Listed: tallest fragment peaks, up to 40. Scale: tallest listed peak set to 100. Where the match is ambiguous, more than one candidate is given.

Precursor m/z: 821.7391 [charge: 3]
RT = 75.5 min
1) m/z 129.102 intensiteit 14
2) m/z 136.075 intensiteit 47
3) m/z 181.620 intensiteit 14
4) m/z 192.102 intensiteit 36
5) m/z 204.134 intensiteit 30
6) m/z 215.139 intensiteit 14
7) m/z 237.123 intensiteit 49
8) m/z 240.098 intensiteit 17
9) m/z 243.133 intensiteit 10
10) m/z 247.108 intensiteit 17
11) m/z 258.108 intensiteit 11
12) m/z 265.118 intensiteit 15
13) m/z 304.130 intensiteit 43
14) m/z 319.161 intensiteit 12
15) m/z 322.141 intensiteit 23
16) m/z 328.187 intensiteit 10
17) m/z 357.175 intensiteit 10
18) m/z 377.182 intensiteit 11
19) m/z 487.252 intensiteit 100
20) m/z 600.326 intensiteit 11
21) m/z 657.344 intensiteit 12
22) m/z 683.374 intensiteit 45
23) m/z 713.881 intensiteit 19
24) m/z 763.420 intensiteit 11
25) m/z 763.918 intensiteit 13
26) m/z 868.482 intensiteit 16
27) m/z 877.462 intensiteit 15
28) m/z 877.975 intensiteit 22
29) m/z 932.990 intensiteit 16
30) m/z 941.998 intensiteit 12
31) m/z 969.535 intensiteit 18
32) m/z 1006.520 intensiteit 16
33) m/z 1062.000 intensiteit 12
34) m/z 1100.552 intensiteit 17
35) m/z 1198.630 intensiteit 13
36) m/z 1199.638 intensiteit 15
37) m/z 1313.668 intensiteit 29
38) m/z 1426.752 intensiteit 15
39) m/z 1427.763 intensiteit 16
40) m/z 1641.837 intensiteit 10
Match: YTGMEQLDVIDTQTGKPVPADGK
Estimated probability: 0.99
Chemical formula: C106H171N27O38S; Calculated monoisotopic mass: 2462.1999 Da; Precursor mass error: -1.8 ppm; Share of listed intensity explained: 78%; Bond coverage: 13 of 22; Observed mass: 2462.195 Da; Stretches of unproven order: Y1-T2, M4-Q6, L7-D8, T12-Q13, G15-K16, P17-V18, P19-A20, G22-K23
Peaks accounted for: y1-18 at 129.102, Y immonium at 136.075, y2 at 204.134, a2 at 237.123, internal EQ-18 at 240.098, b2-18 at 247.108, internal EQ at 258.108, b2 at 265.118, b3-18 at 304.130, y3 at 319.161, b3 at 322.141, internal LDV at 328.187, internal QLD at 357.175, y5 at 487.252, y13^2 at 657.344, y7 at 683.374, y14^2 at 713.881, y15^2 at 763.420, y15^2 13C at 763.918, y9 at 868.482, y17^2 at 877.462, y18-17^2 at 932.990, y10 at 969.535, y12 at 1198.630, y12 13C at 1199.638, y13 at 1313.668, y14 at 1426.752, y14 13C at 1427.763

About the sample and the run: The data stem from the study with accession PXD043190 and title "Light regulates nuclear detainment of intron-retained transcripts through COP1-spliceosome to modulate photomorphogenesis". The sample comes from Arabidopsis thaliana. Conditions of this sample: genotype: DCS3 overexpression (HA tag); treatment: immunoprecipitation bait DCS3 (HA tag). The enzyme used for digestion was trypsin. For these measurements the instrument was Orbitrap Fusion and fragmentation was done by HCD.